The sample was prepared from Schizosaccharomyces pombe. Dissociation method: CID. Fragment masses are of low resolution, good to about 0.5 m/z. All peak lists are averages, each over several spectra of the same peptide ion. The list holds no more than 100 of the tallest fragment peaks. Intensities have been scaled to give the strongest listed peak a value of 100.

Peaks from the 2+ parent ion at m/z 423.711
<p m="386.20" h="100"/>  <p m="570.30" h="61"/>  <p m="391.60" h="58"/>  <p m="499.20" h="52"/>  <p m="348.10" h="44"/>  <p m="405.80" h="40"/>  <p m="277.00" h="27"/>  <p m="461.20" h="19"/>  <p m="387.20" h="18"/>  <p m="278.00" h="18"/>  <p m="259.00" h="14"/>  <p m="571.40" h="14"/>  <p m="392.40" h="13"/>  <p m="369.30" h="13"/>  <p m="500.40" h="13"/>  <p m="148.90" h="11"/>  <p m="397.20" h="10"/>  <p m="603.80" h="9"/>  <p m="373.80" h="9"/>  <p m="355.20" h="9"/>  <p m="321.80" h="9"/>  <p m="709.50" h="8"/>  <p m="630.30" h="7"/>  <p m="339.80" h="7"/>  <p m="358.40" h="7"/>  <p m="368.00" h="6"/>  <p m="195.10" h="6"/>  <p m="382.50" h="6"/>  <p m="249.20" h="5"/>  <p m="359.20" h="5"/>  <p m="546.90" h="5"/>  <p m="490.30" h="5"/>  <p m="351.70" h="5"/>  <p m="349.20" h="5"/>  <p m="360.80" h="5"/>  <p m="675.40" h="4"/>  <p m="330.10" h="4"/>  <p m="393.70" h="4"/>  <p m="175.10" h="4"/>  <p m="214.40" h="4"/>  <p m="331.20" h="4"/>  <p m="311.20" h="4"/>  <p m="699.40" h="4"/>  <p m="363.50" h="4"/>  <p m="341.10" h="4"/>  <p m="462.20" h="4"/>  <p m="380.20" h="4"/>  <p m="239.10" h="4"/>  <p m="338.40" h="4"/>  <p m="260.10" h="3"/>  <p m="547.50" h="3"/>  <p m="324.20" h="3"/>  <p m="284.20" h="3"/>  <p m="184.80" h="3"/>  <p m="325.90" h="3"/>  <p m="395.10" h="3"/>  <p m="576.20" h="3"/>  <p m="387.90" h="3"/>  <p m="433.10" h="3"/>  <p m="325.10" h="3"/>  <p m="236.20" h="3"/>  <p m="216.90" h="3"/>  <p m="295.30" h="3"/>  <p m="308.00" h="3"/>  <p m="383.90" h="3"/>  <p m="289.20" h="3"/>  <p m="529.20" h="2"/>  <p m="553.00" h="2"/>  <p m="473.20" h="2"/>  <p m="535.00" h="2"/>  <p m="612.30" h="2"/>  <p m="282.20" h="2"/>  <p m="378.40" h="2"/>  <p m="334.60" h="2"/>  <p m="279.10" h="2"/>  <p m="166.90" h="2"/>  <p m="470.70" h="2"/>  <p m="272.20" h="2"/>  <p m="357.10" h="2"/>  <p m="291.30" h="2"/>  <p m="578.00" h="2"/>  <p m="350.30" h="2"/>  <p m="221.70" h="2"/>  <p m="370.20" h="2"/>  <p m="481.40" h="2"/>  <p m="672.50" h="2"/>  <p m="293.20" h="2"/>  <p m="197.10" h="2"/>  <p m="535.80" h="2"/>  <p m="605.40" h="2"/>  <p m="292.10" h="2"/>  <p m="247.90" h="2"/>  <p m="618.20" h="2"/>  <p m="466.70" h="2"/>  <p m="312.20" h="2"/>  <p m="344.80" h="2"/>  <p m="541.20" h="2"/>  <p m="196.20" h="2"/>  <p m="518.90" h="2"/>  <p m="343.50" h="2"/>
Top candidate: M(+15.99)EALPNR
Chance of being right: 0.99
Formula: C34H59N11O12S; Monoisotopic mass: 845.4065 Da; Intensity explained: 47%; Bond coverage: 6 of 6; Protein match: Uncharacterized protein C1683.06c (SPBC1683.06c, Q9P6J4); Protein positions: 205-211; Taxon: Schizosaccharomyces pombe; Order taken from the database: none
Matched peaks: y3 = 386.20 | y5 = 570.30 | y4 = 499.20 | b3 = 348.10 | b2 = 277.00 | b4 = 461.20 | y3 iso1 = 387.20 | b2-H2O = 259.00 | y5 iso1 = 571.40 | y4 iso1 = 500.40 | b3-H2O = 330.10 | y1 = 175.10 | y6 = 699.40 | b4 iso1 = 462.20 | y2 = 289.20